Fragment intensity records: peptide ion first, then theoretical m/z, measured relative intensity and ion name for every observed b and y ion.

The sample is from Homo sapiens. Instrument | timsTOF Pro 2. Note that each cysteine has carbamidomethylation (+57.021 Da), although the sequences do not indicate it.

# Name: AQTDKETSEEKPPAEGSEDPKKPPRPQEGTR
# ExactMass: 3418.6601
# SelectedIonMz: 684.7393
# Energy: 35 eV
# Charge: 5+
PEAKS
519.2780, 559 (y9(2+)); 544.2726, 999 (b5); 583.3254, 498 (y10(2+))
647.3729, 444 (y11(2+)); 672.8175, 548 (b12(2+)); 673.3151, 386 (b6)
687.3420, 659 (y6); 695.8993, 177 (y12(2+)); 774.3629, 440 (b7)
990.4374, 281 (b9); 1015.4453, 540 (b19(2+)); 1038.5271, 440 (y19(2+))
1087.0535, 640 (y20(2+)); 1119.4800, 197 (b10); 1247.5750, 96 (b11)

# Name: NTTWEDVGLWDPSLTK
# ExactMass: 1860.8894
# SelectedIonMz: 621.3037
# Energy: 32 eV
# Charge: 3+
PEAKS
216.0979, 395 (b2); 361.2445, 316 (y3); 423.7214, 354 (y7(2+))
448.2766, 291 (y4); 480.2635, 141 (y8(2+)); 503.2249, 285 (b4)
545.3293, 999 (y5); 632.2675, 526 (b5); 660.3563, 655 (y6)
680.3432, 379 (y12(2+)); 747.2944, 504 (b6); 846.3629, 460 (b7)
846.4356, 382 (y7); 903.3843, 611 (b8); 959.5197, 298 (y8)
1016.4683, 200 (b9); 1016.5411, 179 (y9)

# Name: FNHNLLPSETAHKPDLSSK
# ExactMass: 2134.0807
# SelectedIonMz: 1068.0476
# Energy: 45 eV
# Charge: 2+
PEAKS
434.2609, 729 (y4); 513.2205, 831 (b4); 626.3045, 868 (b5)
646.3406, 635 (y6); 739.3886, 452 (b6); 774.4356, 817 (y7)
923.4734, 547 (b8); 1083.5793, 839 (y10); 1396.7067, 408 (y13)
1489.7546, 999 (b13)

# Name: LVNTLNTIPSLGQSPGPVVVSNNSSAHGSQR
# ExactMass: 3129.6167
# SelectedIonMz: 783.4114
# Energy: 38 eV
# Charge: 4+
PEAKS
303.1775, 560 (y2); 327.2027, 352 (b3); 390.2096, 348 (y3)
428.2504, 484 (b4); 447.2310, 738 (y4); 529.2421, 310 (y10(2+))
541.3344, 420 (b5); 572.7581, 590 (y11(2+)); 584.2899, 348 (y5)
622.2924, 288 (y12(2+)); 655.3270, 450 (y6); 655.3774, 477 (b6)
721.3608, 866 (y14(2+)); 742.3591, 340 (y7); 756.4250, 639 (b7)
769.8871, 348 (y15(2+)); 798.3979, 639 (y16(2+)); 829.3911, 284 (y8)
846.9243, 999 (y17(2+)); 869.5091, 492 (b8); 890.4402, 420 (y18(2+))
943.4340, 655 (y9); 954.4695, 571 (y19(2+)); 982.9803, 447 (y20(2+))
1057.4769, 356 (y10); 1083.0383, 500 (y22(2+)); 1144.5090, 288 (y11)
1243.5774, 238 (y12); 1342.6459, 394 (y13)

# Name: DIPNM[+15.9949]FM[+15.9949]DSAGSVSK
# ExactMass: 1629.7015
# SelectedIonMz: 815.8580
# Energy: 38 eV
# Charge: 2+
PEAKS
234.1448, 878 (y2); 548.3038, 842 (y6); 635.3359, 999 (y7)
750.3628, 478 (y8); 897.3982, 521 (y9); 1305.5449, 749 (y12)

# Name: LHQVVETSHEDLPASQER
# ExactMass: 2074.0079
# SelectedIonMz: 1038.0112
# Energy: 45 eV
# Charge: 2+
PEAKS
304.1616, 999 (y2); 379.2088, 819 (b3); 478.2773, 563 (b4)
800.4261, 861 (y7); 807.4359, 393 (b7); 915.4531, 510 (y8)
1044.4956, 367 (y9); 1160.5695, 478 (b10); 1181.5546, 600 (y10)

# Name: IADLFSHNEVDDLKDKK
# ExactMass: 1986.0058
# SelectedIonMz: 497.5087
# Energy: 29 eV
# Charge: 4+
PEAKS
275.2078, 574 (y2); 300.1554, 699 (b3); 373.7240, 726 (y6(2+))
518.3297, 345 (y4); 631.4138, 999 (y5); 647.3399, 685 (b6)
714.3599, 757 (y12(2+)); 746.4407, 426 (y6); 787.8941, 578 (y13(2+))
861.4677, 314 (y7); 960.5360, 269 (y8)

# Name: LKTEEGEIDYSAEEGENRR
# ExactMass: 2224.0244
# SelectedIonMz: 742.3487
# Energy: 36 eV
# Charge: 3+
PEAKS
445.2097, 242 (y7(2+)); 445.2630, 532 (y3); 601.3192, 418 (b5)
605.7760, 297 (y10(2+)); 733.3383, 615 (b13(2+)); 760.3696, 76 (y6)
812.8635, 622 (y14(2+)); 877.3848, 408 (y15(2+)); 941.9061, 536 (y16(2+))
992.4299, 999 (y17(2+)); 1047.4813, 273 (y9); 1056.4774, 767 (y18(2+))

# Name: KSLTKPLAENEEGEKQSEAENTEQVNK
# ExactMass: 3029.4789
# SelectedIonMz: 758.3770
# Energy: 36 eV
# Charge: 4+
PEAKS
261.1557, 528 (y2); 481.2329, 629 (y8(2+)); 484.7924, 807 (b9(2+))
488.2827, 619 (y4); 541.8138, 701 (b10(2+)); 558.3610, 735 (b5)
581.2728, 298 (y10(2+)); 606.3351, 999 (b11(2+)); 617.3253, 226 (y5)
670.8564, 125 (b12(2+)); 718.3730, 677 (y6); 763.8885, 807 (b14(2+))
768.4978, 370 (b7); 827.9360, 562 (b15(2+)); 832.4159, 850 (y7)
839.5349, 523 (b8); 845.8976, 577 (y15(2+)); 910.4189, 840 (y16(2+))
961.4585, 619 (y8); 968.5775, 120 (b9); 974.9402, 547 (y17(2+))
1031.9617, 528 (y18(2+)); 1032.4956, 370 (y9); 1035.5211, 557 (b19(2+))
1100.0424, 658 (b20(2+)); 1157.0638, 389 (b21(2+)); 1248.5702, 432 (y11)

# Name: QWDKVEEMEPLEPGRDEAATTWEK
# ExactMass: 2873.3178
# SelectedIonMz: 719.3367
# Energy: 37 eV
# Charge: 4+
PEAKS
276.1554, 629 (y2); 462.2347, 872 (y3); 563.2824, 668 (y4)
588.2555, 734 (b9(2+)); 664.3301, 397 (y5); 680.8282, 949 (y12(2+))
735.3672, 673 (y6); 745.3495, 662 (y13(2+)); 786.3781, 668 (b6)
801.8915, 585 (y14(2+)); 850.4179, 574 (y15(2+)); 914.9392, 552 (y16(2+))
915.4207, 734 (b7); 970.4464, 706 (b16(2+)); 980.4595, 999 (y17(2+))
1046.4612, 414 (b8); 1070.4862, 767 (b18(2+)); 1175.5038, 359 (b9)

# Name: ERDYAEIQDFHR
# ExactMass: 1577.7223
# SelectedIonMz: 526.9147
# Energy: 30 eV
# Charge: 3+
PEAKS
282.6243, 397 (b4(2+)); 312.1779, 199 (y2); 401.1779, 348 (b3)
459.2463, 489 (y3); 472.7329, 348 (y7(2+)); 564.2413, 284 (b4)
574.2732, 438 (y4); 634.2831, 55 (b10(2+)); 635.2784, 365 (b5)
647.2966, 318 (y10(2+)); 702.3318, 574 (y5); 725.3471, 190 (y11(2+))
764.3210, 999 (b6); 815.4159, 333 (y6); 877.4050, 468 (b7)
944.4584, 73 (y7)

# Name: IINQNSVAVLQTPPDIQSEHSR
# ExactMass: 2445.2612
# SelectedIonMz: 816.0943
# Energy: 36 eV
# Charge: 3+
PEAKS
341.2183, 301 (b3); 399.2099, 353 (y3); 469.2769, 594 (b4)
583.2834, 999 (y10(2+)); 583.3198, 290 (b5); 615.2845, 241 (y5)
633.8073, 324 (y11(2+)); 670.3519, 373 (b6); 697.8366, 301 (y12(2+))
743.3431, 261 (y6); 769.4203, 772 (b7); 803.9128, 399 (y14(2+))
839.4314, 477 (y15(2+)); 840.4574, 267 (b8); 856.4272, 175 (y7)
888.9656, 431 (y16(2+)); 932.4816, 330 (y17(2+)); 939.5258, 428 (b9)
971.4541, 256 (y8); 989.5031, 204 (y18(2+)); 1052.6099, 276 (b10)
1068.5068, 126 (y9); 1110.5538, 238 (y20(2+)); 1165.5596, 342 (y10)
1180.6685, 224 (b11); 1266.6073, 77 (y11); 1394.6659, 201 (y12)